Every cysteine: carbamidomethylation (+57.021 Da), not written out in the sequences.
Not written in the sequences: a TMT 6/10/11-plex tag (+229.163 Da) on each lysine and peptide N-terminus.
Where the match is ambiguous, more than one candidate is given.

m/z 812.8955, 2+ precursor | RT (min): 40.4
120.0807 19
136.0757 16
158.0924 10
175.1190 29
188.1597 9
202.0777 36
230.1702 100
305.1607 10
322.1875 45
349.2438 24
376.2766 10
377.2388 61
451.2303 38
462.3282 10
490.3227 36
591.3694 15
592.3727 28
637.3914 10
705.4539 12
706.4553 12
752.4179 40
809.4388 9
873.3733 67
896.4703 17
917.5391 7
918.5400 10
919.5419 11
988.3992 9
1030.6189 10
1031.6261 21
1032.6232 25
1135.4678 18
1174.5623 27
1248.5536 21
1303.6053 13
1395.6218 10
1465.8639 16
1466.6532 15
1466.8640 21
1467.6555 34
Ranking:
1. FLFDGSYDEFR, probability 99%
Calculated monoisotopic mass: 1623.7772 Da
Error: -0.5 ppm
Order not fixed by the main ion series: Y7-D8
Identified fragments:
175.12 y1
322.19 y2
451.23 y3
873.37 y7
988.40 y8
1135.47 y9
1248.55 y10
377.24 b1
490.32 b2
637.39 b3
752.42 b4
809.44 b5
896.47 b6
1174.56 b8
1303.61 b9
158.09 y1-NH3
305.16 y2-NH3
349.24 a1
462.33 a2
120.08 Imm-F
136.08 Imm-Y
230.17 whole tag

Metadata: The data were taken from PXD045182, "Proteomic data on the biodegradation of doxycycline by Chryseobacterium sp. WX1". The analysed material came from Chryseobacterium sp. P567. Experimental condition: strain: WX1; material: cells; time: 24 h; medium: doxycycline degradation medium. The proteins were cleaved with trypsin. How were the spectra acquired? On Orbitrap Exploris 480, using HCD.